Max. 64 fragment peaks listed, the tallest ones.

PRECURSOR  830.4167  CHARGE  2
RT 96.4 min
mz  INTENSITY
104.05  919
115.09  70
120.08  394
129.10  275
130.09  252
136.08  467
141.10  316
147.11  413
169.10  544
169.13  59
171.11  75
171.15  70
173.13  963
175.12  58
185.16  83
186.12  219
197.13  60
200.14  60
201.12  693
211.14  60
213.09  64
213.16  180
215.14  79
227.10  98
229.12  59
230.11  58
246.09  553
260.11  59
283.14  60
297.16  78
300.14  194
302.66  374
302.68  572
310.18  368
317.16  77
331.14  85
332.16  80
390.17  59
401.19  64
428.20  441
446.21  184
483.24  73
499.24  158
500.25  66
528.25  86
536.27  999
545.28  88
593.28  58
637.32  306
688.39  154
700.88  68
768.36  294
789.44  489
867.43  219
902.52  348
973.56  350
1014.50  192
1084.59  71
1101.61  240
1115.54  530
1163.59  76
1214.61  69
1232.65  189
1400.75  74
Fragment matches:
m/z 104.05: imm M
m/z 120.08: imm F
m/z 129.10: y1-H2O
m/z 130.09: y1-NH3
m/z 136.08: imm Y
m/z 147.11: y1
m/z 173.13: a2
m/z 201.12: b2
m/z 227.10: internal-PE
m/z 246.09: internal-MN
m/z 310.18: y2
m/z 332.16: b3
m/z 390.17: internal-PEY
m/z 428.20: b4-H2O
m/z 446.21: b4
m/z 499.24: y8-NH3^2
m/z 528.25: b5-NH3
m/z 536.27: y4
m/z 545.28: b5
m/z 637.32: y5
m/z 768.36: y6
m/z 867.43: y7
m/z 1014.50: y8
m/z 1115.54: y9
m/z 1214.61: y10
Rank 1: SIMNVTFVMTPEYK
Est. probability: 90%
Other candidates: n/a
Formula: C75H118N16O22S2; Mass error: +8.5 ppm; Cleavages seen: 11 of 13

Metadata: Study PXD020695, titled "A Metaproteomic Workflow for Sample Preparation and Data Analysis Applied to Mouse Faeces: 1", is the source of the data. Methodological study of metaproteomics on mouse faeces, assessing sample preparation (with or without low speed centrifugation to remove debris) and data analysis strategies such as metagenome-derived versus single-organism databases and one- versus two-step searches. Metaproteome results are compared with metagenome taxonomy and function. Faecal microbial cells extracted in phosphate/Tween buffer, SDS lysis with bead beating, acetone/methanol precipitation, LysC/trypsin digestion, C18 StageTips; EASY-nLC 1200 with 20 cm C18 column, 113 min gradient, Q Exactive HF top-12 DDA with HCD. The protein sample was treated with trypsin for digestion. Peptides were fragmented with HCD and the spectra were recorded on Q Exactive HF.